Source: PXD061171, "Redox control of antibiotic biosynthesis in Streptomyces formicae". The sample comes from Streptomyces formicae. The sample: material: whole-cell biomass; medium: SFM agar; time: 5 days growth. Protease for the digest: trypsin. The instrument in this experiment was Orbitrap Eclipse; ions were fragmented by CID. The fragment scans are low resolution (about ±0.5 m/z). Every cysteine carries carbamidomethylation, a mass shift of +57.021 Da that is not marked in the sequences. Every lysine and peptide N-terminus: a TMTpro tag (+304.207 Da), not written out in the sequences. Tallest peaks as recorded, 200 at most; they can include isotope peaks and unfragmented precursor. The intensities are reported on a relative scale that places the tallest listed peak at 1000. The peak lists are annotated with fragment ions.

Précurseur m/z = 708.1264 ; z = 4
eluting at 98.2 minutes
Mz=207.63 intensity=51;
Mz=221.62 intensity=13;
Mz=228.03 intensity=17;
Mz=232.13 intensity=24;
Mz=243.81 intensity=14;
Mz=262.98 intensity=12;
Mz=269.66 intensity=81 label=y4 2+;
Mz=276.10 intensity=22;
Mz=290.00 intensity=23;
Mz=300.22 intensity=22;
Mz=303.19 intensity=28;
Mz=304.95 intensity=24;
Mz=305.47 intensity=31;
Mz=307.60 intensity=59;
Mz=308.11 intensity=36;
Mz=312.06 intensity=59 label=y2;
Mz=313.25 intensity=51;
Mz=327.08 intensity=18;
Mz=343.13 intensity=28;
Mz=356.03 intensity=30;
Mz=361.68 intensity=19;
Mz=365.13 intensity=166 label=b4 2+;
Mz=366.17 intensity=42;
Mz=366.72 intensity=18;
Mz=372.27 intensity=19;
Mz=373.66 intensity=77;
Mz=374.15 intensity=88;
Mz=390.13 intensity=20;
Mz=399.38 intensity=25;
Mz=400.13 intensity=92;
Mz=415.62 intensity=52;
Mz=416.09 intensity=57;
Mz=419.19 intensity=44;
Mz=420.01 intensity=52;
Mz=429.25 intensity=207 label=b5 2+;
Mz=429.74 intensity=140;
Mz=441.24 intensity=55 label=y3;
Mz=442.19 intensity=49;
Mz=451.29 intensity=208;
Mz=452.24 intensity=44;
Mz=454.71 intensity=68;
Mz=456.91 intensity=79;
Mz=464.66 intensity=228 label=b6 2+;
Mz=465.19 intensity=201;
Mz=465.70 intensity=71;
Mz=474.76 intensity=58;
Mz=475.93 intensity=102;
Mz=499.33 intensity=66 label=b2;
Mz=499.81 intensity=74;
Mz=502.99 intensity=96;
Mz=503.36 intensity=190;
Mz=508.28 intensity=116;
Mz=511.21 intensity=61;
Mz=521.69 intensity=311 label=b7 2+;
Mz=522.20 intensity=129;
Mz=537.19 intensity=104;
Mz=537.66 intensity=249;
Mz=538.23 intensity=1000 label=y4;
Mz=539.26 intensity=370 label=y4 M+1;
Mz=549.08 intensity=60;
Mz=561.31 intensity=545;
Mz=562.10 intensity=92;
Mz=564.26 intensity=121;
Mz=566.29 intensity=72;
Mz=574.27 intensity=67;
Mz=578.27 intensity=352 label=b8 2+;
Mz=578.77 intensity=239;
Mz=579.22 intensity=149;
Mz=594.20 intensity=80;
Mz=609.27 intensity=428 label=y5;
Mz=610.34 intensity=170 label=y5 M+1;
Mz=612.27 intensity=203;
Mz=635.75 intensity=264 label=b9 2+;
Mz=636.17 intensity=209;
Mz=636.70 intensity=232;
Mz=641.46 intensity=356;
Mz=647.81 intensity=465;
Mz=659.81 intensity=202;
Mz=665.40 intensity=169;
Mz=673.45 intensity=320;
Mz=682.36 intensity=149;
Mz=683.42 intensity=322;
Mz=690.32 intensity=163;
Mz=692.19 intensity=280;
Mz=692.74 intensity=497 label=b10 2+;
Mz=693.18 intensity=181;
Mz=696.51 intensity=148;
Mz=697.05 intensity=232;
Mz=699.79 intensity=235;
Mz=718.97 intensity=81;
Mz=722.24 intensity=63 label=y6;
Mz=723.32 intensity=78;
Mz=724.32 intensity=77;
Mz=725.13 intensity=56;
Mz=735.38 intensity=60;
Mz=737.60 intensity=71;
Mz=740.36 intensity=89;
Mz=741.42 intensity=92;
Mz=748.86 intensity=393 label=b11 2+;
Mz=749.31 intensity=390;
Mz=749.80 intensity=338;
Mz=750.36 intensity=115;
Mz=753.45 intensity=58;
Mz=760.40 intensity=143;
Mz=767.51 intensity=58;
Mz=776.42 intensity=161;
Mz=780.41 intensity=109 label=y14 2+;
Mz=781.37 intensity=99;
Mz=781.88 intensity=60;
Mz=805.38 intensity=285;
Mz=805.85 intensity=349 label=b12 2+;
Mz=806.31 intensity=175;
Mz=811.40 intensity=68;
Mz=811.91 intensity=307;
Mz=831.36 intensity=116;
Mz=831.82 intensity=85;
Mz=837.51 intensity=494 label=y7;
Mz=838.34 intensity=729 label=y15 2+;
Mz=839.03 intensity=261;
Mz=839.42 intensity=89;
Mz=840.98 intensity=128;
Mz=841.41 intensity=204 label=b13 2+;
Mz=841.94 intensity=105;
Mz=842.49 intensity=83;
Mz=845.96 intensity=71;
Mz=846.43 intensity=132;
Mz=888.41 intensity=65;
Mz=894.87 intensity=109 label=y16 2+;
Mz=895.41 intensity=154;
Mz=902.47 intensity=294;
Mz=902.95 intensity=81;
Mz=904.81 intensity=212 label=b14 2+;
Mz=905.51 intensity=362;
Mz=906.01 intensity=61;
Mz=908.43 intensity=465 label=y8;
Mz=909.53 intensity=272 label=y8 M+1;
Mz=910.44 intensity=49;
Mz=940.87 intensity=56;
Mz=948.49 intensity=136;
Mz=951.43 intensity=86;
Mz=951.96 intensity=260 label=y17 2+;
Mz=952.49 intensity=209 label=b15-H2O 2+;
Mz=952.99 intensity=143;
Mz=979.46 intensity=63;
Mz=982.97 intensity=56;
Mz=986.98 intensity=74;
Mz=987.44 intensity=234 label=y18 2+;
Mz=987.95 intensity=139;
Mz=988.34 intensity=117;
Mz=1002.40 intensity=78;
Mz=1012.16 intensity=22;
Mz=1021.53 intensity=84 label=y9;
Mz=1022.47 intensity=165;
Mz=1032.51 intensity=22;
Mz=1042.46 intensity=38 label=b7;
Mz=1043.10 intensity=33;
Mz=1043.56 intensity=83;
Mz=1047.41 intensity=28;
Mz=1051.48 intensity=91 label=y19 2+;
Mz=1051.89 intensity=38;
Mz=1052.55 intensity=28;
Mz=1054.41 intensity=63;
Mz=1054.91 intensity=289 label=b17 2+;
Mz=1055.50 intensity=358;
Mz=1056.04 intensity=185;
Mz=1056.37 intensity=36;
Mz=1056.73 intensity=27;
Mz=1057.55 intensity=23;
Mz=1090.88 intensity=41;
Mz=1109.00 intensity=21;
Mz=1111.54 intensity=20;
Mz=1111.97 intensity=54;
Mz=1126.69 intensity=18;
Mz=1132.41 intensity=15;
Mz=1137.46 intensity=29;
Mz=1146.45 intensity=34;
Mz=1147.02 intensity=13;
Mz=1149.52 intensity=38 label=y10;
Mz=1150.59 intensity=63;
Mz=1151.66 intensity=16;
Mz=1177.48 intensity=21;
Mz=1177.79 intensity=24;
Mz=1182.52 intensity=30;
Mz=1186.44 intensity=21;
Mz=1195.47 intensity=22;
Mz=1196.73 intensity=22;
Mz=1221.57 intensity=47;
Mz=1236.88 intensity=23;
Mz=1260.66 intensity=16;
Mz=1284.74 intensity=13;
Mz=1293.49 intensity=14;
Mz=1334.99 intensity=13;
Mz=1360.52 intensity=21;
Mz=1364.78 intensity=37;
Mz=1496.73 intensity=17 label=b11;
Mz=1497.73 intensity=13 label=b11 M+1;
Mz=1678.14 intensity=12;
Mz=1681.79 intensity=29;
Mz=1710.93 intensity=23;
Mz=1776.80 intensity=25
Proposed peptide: HGDDQANLDLLLAQLADIAPEHR 99%
Chemical formula: C116[13C]7H198N34[15N]2O40 | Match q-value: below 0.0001 | Protein match: dITP/XTP pyrophosphatase (KY5_3039c, A0A291Q987) | Organism: Streptomyces formicae | Measured neutral mass: 2828.476 Da